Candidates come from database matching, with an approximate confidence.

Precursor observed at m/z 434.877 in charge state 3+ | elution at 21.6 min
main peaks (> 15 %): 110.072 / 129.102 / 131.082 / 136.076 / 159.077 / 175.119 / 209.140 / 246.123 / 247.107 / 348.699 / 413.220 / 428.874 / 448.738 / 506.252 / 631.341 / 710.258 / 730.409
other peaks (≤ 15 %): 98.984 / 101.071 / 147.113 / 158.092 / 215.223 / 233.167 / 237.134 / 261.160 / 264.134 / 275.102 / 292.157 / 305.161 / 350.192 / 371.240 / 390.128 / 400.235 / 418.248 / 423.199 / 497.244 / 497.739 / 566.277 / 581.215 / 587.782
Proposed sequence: QYDAELHRDR
Reliability: 99%
Formula: C54H83N19O19
Monoisotopic mass: 1301.6113 Da
Explained intensity: 62%
Backbone bonds with an ion: 7 of 9
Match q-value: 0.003
Measured neutral mass: 1301.609 Da
Fragment matches:
* 175.119 = y1
* 506.252 = y8++
* 428.874 = precursor-H2O+++
* 448.738 = y7++
* 110.072 = immonium H
* 136.076 = immonium Y
* 348.699 = y5++
* 413.220 = y6++
* 497.739 = y8-NH3++
* 587.782 = y9++
* 275.102 = b2-NH3
* 158.092 = y1-NH3
* 390.128 = b3-NH3
* 497.244 = y8-H2O++
* 292.157 = y4++
* 101.071 = a1
* 566.277 = y4-NH3
* 264.134 = a2

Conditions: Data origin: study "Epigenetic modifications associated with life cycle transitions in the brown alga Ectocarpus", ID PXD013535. Sample organism: Ectocarpus siliculosus. Conditions of this sample: strain: Ec32; material: histones from isolated nuclei; extract: acid-extracted histones, SDS-PAGE gel band, protease digest. The protease used was trypsin. Which instrument and fragmentation? Q Exactive HF-X and HCD.